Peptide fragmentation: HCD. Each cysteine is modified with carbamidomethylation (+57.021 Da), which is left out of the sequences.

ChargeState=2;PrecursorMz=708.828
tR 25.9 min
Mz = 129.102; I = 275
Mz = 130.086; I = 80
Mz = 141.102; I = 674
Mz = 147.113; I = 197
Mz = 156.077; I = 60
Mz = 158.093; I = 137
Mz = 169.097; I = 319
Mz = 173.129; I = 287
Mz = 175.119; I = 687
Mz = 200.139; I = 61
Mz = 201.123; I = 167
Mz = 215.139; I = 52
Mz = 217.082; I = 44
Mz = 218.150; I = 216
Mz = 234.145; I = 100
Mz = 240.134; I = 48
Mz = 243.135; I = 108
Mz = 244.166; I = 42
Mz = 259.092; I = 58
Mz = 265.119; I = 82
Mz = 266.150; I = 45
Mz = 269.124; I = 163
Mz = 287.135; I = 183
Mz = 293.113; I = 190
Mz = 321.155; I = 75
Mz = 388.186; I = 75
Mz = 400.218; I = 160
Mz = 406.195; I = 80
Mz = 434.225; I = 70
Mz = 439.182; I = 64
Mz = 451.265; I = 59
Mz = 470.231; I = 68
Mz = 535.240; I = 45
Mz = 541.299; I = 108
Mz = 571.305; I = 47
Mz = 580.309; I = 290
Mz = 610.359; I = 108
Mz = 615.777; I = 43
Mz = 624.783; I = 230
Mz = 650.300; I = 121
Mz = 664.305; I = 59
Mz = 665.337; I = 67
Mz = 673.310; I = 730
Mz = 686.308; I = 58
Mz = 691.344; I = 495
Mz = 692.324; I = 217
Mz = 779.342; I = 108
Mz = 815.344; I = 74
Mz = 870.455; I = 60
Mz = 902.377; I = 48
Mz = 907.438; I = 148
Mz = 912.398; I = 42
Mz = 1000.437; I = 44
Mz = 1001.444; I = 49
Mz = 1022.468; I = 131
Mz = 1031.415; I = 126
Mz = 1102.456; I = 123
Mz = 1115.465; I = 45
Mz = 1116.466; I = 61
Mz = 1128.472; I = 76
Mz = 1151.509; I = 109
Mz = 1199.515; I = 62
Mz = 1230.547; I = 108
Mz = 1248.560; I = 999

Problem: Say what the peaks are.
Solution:
147.113: y1
218.150: y2
434.225: y4
650.300: y6
779.342: y7
907.438: y8
1022.468: y9
1151.509: y10
1248.560: y11
624.783: y11^2
673.310: y12^2
169.097: b2
266.150: b3
1199.515: b11
129.102: y1-H2O
130.086: y1-NH3
200.139: y2-H2O
201.123: y2-NH3
1230.547: y11-H2O
615.777: y11-H2O^2
664.305: y12-H2O^2
141.102: a2
217.082: ES internal
439.182: PPED internal

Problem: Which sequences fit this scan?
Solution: {"APPEDKESESEAK": "99%"}